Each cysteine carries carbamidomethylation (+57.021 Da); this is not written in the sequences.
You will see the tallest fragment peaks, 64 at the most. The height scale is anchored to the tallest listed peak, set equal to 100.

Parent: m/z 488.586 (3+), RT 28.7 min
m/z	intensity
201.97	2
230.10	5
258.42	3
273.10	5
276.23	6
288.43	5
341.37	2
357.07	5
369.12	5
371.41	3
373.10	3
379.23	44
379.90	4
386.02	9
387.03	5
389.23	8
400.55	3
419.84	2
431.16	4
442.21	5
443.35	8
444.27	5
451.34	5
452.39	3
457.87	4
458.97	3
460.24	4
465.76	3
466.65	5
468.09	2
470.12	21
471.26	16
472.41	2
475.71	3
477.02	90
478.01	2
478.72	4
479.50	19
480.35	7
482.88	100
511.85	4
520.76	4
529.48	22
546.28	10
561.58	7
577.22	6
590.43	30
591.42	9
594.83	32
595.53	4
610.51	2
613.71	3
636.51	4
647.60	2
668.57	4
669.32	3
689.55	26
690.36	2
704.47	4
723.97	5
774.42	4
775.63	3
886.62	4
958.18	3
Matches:
* QFMRPDQATLTR (98%)
Modified residues: none
Molecular formula: C62H102N20O19S
Calculated monoisotopic mass: 1462.7351 Da
Matched intensity: 39%
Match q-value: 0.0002
Observed mass: 1462.736 Da
Residues the ladder does not order: F2-R4, P5-D6, Q7-R12
Assignments: a3 (379.23), y8++ (451.34), prec-H2O+++ (482.88), y9++ or b9-H2O++ (529.48), b4-NH3 (546.28), b10++ or y10++ (594.83), y11++ (668.57), y6 (689.55), y6 13C (690.36)

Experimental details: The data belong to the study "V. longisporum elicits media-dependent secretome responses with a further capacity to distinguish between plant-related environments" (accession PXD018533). Material from Verticillium longisporum was analysed. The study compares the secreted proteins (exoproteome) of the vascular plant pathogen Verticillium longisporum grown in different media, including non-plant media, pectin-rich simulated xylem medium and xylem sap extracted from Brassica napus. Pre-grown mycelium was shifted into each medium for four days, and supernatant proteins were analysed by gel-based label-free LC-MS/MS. Experimental condition: strain: Vl43; material: culture supernatant (exoproteome); medium: simulated xylem medium; time: 4 days in test medium after 4 days pre-culture. The proteins underwent trypsin digestion. Instrument = LTQ Orbitrap Velos; fragmentation = CID. Fragments were measured at unit resolution, so match them within 0.5 m/z.